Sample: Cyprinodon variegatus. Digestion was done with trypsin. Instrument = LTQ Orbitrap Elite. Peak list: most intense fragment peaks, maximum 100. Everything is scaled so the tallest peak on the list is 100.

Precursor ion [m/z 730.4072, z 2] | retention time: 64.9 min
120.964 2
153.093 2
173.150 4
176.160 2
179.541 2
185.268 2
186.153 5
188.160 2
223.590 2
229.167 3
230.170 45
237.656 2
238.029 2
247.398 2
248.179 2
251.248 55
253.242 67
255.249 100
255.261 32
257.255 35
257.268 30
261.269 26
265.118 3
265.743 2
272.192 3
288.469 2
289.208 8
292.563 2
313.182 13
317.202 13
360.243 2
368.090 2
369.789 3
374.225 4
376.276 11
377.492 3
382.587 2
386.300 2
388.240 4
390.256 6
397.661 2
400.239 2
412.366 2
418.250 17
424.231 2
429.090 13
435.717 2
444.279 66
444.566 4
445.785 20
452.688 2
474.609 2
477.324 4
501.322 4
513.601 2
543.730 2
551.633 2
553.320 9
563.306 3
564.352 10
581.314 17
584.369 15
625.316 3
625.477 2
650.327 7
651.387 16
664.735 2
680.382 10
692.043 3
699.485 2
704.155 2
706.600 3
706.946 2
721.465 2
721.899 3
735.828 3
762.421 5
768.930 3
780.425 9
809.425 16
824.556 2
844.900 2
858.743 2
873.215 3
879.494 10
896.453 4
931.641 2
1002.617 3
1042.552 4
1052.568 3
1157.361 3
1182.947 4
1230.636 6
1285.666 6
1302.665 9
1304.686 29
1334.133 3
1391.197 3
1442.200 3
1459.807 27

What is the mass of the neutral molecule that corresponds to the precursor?
Mass (neutral) 1458.800 Da, computed as (m/z − 1.00728) × 2.

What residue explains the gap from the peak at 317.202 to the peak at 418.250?
The gap is 101.048, which matches threonine (T), residue mass 101.048.

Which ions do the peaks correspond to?
376.276	y1
477.324	y2
564.352	y3
651.387	y4
780.425	y5
879.494	y6
317.202	b1
418.250	b2
581.314	b3
680.382	b4
809.425	b5
896.453	b6
762.421	y5-H2O
400.239	b2-H2O
563.306	b3-H2O
289.208	a1
390.256	a2
553.320	a3
721.899	precursor-NH3++
1459.807	precursor
230.170	tag ion

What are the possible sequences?
[TMT6plex]-STYVESSTK[TMT6plex]
Probability: 99%